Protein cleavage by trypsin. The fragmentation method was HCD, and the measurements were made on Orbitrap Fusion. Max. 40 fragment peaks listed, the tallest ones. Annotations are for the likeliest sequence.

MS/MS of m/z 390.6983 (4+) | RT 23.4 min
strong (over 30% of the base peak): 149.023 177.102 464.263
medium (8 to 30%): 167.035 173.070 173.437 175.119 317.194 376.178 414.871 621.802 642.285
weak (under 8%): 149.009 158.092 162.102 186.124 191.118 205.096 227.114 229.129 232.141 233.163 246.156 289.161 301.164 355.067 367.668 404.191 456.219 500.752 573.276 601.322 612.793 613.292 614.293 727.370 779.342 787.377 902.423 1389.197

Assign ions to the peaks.
y1 +R 175.119; y2 +A 246.156; y3 +A 317.194; y4 +F 464.263; y5 +H 601.322; y5(2+) 301.164; y7 +GE 787.377; y8 +D 902.423; y10(2+) +SR 573.276; y11(2+) +P 621.802; y11(3+) 414.871; b2 +GF 205.096; y1-NH3 158.092; y2-NH3 229.129; y11-H2O(2+) 612.793; b11-H2O(2+) 613.292; a2 177.102; internal-PSRD 456.219; internal-PSRDGE 642.285

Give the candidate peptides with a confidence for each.
1. GFLPSRDGEHFAAR, 99%

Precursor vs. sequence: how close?
The deviation from the calculated m/z of 390.6983 is 0.0 ppm.

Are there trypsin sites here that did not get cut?
The count is 1, after R6.